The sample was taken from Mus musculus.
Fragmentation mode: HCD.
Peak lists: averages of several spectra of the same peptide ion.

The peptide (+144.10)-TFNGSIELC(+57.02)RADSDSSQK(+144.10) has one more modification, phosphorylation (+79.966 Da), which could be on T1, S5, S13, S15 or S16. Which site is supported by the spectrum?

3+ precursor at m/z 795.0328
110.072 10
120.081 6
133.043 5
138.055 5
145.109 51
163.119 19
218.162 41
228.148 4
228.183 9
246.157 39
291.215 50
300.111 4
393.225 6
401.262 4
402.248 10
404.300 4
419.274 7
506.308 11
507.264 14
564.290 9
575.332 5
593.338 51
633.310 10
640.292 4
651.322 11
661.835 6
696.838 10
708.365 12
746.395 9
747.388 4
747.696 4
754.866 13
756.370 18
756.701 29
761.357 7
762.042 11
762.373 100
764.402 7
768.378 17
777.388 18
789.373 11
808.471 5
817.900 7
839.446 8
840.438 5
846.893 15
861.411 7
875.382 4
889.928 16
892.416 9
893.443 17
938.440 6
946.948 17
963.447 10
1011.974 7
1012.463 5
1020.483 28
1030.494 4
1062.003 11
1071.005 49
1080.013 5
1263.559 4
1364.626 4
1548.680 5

S13 is the site: (+144.10)-TFNGSIELC(+57.02)RADS(+79.97)DSSQK(+144.10). On the basis of y4 at 593.338 and y5 at 708.365, the site that fits is S13, not S15. Supporting ion data: y3 at 506.308, y4 at 593.338 and y5 at 708.365. Fit: S13, not S16. A fit to b5 at 651.322, b12(2+) at 754.866 and b7 at 893.443 is obtained with S13 and not with S5.

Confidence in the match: 0.99
Fragment ions: 762.373 = precursor-H3PO4(3+), 593.338 = y4, 145.109 = cleaved tag, 291.215 = y1, 218.162 = a1, 246.157 = b1, 1020.483 = y17-H3PO4(2+), 777.388 = y6-H3PO4, 893.443 = b7, 946.948 = y16-H3PO4(2+), 889.928 = y15-H3PO4(2+), 846.893 = b14-H3PO4(2+), 507.264 = b3, 754.866 = b12(2+), 708.365 = y5, 506.308 = y3, 651.322 = b5, 696.838 = y11-H3PO4(2+), 633.310 = b5-H2O, 963.447 = y8-H3PO4, 402.248 = y2-NH3, 564.290 = b4, 746.395 = b6-H2O, 892.416 = y7-H3PO4, 764.402 = b6, 761.357 = y12-H3PO4(2+), 419.274 = y2, 817.900 = y13-H3PO4(2+), 861.411 = y14-H3PO4(2+), 661.835 = b10(2+), 393.225 = b2, 120.081 = immonium F, 575.332 = y4-H2O, 133.043 = immonium C(cam), 401.262 = y2-H2O, 228.148 = internal-RA, 640.292 = y10-H3PO4(2+), 747.388 = b6-H2O M+1